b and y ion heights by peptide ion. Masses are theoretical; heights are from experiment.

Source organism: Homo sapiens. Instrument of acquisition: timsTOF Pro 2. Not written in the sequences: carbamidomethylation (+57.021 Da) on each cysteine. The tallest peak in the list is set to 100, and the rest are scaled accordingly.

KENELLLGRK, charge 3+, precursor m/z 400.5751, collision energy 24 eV
586.404 [100] "y5" / 473.319 [91] "y4"
501.230 [81] "b4" / 699.488 [81] "y6"
614.314 [73] "b5" / 360.235 [72] "y3"
372.188 [71] "b3" / 527.306 [71] "b9^2+"
840.483 [49] "b7" / 727.398 [40] "b6"

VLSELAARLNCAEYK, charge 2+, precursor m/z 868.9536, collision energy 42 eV
300.192 [100] "b3" / 1308.673 [75] "y11"
840.494 [72] "b8" / 429.234 [69] "b4"
542.318 [68] "b5" / 613.356 [60] "b6"
310.176 [58] "y2" / 1124.552 [54] "y9"
670.286 [49] "y5" / 1227.651 [44] "b11"
1298.688 [37] "b12" / 1524.748 [34] "y13"
1427.731 [32] "b13" / 1053.515 [26] "y8"

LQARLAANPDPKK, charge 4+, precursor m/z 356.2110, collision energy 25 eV
838.489 [100] "b8" / 724.446 [85] "b7"
487.287 [67] "y4" / 372.261 [63] "y3"
769.420 [55] "y7" / 584.340 [39] "y5"
469.288 [19] "b4"

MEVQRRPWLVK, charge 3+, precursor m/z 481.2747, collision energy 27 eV
542.279 [100] "b8^2+" / 648.356 [83] "b10^2+"
598.821 [74] "b9^2+" / 655.888 [73] "y10^2+"
800.420 [55] "b6" / 246.181 [44] "y2"
545.345 [37] "y4" / 644.318 [36] "b5"
954.600 [21] "y7" / 642.397 [19] "y5"
1083.552 [8] "b8" / 477.803 [4] "y7^2+"

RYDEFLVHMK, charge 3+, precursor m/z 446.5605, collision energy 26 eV
435.199 [100] "b3" / 415.212 [75] "y3"
564.241 [60] "b4" / 278.153 [48] "y2"
514.281 [39] "y4" / 711.310 [34] "b5"
627.365 [26] "y5" / 774.433 [20] "y6"
824.394 [15] "b6"

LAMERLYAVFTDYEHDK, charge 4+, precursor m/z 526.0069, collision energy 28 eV
403.669 [100] "y6^2+" / 1054.448 [91] "y8"
399.199 [85] "y3" / 691.305 [79] "y5"
527.727 [78] "y8^2+" / 262.140 [77] "y2"
474.752 [69] "b8^2+" / 346.156 [61] "y5^2+"
454.193 [60] "y7^2+" / 648.344 [58] "b11^2+"
907.379 [50] "y7" / 601.313 [46] "b5"
1153.516 [42] "y9" / 1224.553 [37] "y10"
528.241 [35] "y4" / 806.332 [33] "y6"
948.497 [31] "b8" / 577.262 [13] "y9^2+"
714.397 [13] "b6"

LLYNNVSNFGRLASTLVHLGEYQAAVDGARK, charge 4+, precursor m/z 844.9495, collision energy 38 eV
431.272 [100] "y4" / 915.501 [99] "y9"
807.423 [94] "y15^2+" / 882.476 [87] "b16^2+"
539.786 [85] "y10^2+" / 645.368 [76] "y6"
390.239 [75] "b3" / 689.360 [75] "y13^2+"
639.833 [74] "b11^2+" / 775.410 [74] "b14^2+"
546.299 [68] "y5" / 993.524 [67] "y19^2+"
227.175 [62] "b2" / 1377.712 [62] "y13"
757.889 [60] "y14^2+" / 458.254 [59] "y9^2+"
1057.081 [58] "b19^2+" / 504.282 [57] "b4"
731.894 [57] "b13^2+" / 394.225 [56] "y8^2+"
863.965 [55] "y16^2+" / 1078.564 [54] "y10"
1000.539 [53] "b18^2+" / 914.489 [51] "y17^2+"
632.818 [49] "y12^2+" / 1065.536 [48] "b9"
1207.607 [46] "y11" / 1278.659 [45] "b11"
1473.759 [45] "b27^2+" / 717.393 [45] "b6"
932.010 [44] "b17^2+" / 618.325 [44] "b5"
804.425 [43] "b7" / 303.214 [42] "y2"
323.188 [42] "y6^2+" / 787.442 [41] "y8"
958.005 [39] "y18^2+" / 1331.193 [37] "b24^2+"
1264.628 [36] "y12" / 1050.066 [35] "y20^2+"
1230.161 [35] "y23^2+" / 1514.771 [32] "y14"
716.405 [30] "y7" / 918.468 [27] "b8"
1295.674 [23] "b23^2+" / 604.307 [17] "y11^2+"

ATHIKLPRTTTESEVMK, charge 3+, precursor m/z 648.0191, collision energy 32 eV
696.364 [100] "y12^2+" / 278.153 [93] "y2"
718.896 [79] "b13^2+" / 639.822 [78] "y11^2+"
832.952 [77] "b15^2+" / 760.411 [75] "y13^2+"
783.418 [67] "b14^2+" / 459.288 [58] "b8^2+"
591.295 [56] "y10^2+" / 423.235 [55] "b4"
675.380 [50] "b12^2+" / 664.414 [50] "b6"
885.483 [49] "y15^2+" / 551.330 [46] "b5"
593.296 [46] "y5" / 816.953 [42] "y14^2+"
1025.482 [34] "y9" / 898.472 [31] "b16^2+"
1119.663 [28] "b10" / 924.434 [21] "y8"
377.222 [12] "y3" / 310.151 [5] "b3"

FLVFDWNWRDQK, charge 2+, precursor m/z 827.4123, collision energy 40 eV
846.422 [100] "y6" / 360.228 [95] "b3"
275.171 [93] "y2" / 808.403 [90] "b6"
261.160 [88] "b2" / 546.299 [85] "y4"
390.198 [78] "y3" / 1294.596 [77] "y9"
1032.501 [75] "y7" / 1393.665 [66] "y10"
1147.528 [59] "y8" / 732.379 [58] "y5"
922.446 [54] "b7" / 507.297 [49] "b4"
1379.653 [34] "b10" / 1507.712 [34] "b11"
622.324 [16] "b5"

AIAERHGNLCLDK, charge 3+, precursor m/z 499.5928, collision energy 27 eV
656.825 [100] "y11^2+" / 339.688 [91] "b6^2+"
425.220 [74] "b8^2+" / 556.785 [67] "y9^2+"
713.367 [59] "y12^2+" / 678.368 [42] "b6"
762.381 [32] "y6" / 819.403 [29] "y7"
1112.563 [22] "y9" / 648.339 [22] "y5"
621.306 [10] "y10^2+"